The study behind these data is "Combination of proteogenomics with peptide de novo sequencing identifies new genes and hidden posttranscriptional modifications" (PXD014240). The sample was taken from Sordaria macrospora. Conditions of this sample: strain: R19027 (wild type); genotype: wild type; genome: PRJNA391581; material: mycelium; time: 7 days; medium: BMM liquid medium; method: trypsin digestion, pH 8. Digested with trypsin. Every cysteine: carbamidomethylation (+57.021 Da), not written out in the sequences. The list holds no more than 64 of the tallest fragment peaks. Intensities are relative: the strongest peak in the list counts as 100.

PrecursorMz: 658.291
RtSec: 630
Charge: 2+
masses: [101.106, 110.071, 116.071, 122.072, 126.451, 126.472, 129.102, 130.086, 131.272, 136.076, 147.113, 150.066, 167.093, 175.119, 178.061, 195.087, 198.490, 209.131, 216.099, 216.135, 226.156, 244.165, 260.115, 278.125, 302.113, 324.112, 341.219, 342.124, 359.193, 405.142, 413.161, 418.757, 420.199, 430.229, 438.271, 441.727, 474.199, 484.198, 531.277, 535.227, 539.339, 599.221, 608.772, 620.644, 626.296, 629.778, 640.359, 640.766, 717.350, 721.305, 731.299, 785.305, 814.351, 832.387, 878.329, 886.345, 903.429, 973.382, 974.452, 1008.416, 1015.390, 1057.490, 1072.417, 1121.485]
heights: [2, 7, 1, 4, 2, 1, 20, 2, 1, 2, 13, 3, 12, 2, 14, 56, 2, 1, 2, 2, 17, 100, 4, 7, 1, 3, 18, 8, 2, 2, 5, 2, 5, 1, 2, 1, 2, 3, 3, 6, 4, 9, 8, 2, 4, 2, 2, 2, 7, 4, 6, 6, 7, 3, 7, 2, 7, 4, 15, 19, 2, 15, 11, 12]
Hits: {"GHM[Oxidation]AADWTADPK": 0.99}
Modified residues: oxidation on M3
Theoretical neutral mass: 1314.5663 Da
Bond coverage: 11 of 11
Protein: NECAP PHear domain-containing protein (SMACR_01797, A0A8S9A892)
Residues: 42-53
Precursor neutral mass: 1314.567 Da
Residues the ladder does not order: none
Labelled peaks:
imm. K 101.106
imm. H 110.071
y1-H2O 129.102
y1-NH3 130.086
y1 147.113
a2 167.093
b2 195.087
y2-H2O 226.156
y2 244.165
b3-CH4SO 278.125
DW internal 302.113
b3-H2O 324.112
b3 342.124
y3 359.193
M[Oxidation]AAD internal 405.142
b4 413.161
b5-CH4SO 420.199
y4 430.229
ADWT internal 474.199
b5 484.198
y5 531.277
b6-CH4SO 535.227
b6 599.221
y11^2 629.778
y6 717.350
b7-CH4SO 721.305
b7 785.305
y7 832.387
b8 886.345
y8 903.429
y9 974.452
b10-CH4SO 1008.416
y10-CH4SO 1057.490
b10 1072.417
y10 1121.485